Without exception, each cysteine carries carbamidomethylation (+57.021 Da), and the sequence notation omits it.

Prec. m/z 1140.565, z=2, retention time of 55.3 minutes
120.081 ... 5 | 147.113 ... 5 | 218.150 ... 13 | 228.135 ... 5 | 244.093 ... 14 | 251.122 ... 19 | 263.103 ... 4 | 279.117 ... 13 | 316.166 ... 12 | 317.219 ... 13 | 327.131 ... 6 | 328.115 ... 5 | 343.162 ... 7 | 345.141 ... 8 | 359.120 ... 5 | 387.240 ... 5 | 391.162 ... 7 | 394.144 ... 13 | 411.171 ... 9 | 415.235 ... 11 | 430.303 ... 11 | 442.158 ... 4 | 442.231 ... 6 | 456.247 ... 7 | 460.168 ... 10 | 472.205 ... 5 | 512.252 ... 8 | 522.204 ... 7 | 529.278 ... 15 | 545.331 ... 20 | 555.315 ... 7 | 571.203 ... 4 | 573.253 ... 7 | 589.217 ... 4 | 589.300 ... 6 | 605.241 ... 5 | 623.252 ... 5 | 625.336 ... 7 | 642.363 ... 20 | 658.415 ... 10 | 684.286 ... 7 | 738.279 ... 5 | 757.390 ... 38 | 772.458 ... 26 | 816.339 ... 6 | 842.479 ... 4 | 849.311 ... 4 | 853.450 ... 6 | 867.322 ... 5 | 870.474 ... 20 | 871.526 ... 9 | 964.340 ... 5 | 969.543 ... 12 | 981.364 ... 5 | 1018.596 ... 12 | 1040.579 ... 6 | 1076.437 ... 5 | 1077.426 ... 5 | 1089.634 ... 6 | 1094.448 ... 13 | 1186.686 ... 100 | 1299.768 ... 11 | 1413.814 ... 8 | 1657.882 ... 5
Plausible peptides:
  MFDQTDENLPAFVNIDIVAK - 0.99
PTMs: none | Theoretical neutral mass: 2279.1144 Da | Bonds covered: 18 of 19 | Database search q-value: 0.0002 | Precursor neutral mass: 2279.115 Da | Residues the ladder does not order: M1-F2
Matched peaks: imm. F = 120.081 | y1 = 147.113 | y2 = 218.150 | NL internal = 228.135 | DQ internal = 244.093 | a2 = 251.122 | FD internal = 263.103 | b2 = 279.117 | PAF internal = 316.166 | y3 = 317.219 | DQT-H2O internal = 327.131 | NID internal = 343.162 | DQT internal = 345.141 | DEN internal = 359.120 | FDQ internal = 391.162 | b3 = 394.144 | PAFV internal = 415.235 | y4 = 430.303 | VNID internal = 442.231 | NIDI internal = 456.247 | DQTD internal = 460.168 | DENL internal = 472.205 | b4 = 522.204 | PAFVN internal = 529.278 | y5 = 545.331 | b5-H2O = 605.241 | b5 = 623.252 | PAFVNI internal = 642.363 | y6 = 658.415 | b6 = 738.279 | y7 = 772.458 | b7-H2O = 849.311 | b7 = 867.322 | y8 = 871.526 | b8-NH3 = 964.340 | b8 = 981.364 | y9 = 1018.596 | b9-H2O = 1076.437 | b9-NH3 = 1077.426 | y10 = 1089.634 | b9 = 1094.448 | y11 = 1186.686 | y12 = 1299.768 | y13 = 1413.814 | y15 = 1657.882

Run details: The sample under study is from Prevotella intermedia ATCC 25611 = DSM 20706. Sample details: strain: ATCC 25611. Protease: trypsin. Measurements were performed with Orbitrap Fusion Lumos as the instrument.